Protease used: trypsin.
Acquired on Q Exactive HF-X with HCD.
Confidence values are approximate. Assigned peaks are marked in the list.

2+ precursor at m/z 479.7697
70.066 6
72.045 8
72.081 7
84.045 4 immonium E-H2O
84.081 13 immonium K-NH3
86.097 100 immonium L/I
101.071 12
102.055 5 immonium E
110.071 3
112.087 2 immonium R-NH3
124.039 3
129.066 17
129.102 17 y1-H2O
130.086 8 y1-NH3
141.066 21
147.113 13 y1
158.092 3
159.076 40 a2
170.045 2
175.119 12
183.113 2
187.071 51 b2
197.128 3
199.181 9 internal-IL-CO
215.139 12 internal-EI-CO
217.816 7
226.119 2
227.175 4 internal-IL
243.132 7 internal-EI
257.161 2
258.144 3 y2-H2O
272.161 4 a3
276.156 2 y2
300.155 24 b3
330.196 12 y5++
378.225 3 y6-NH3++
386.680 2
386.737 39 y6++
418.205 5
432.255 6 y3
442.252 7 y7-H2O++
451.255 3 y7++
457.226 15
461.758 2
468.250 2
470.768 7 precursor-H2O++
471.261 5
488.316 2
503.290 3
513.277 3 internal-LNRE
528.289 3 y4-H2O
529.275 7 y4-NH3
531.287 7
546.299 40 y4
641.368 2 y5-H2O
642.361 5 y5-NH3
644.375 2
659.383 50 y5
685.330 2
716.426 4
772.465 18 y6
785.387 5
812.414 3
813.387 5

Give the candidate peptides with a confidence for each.
GEILNREK - almost certain

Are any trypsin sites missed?
1 found, after R6.

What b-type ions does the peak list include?
b2 and b3.

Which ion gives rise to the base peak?
The peak at m/z 86.097 is immonium L/I: the immonium ion of leucine or isoleucine.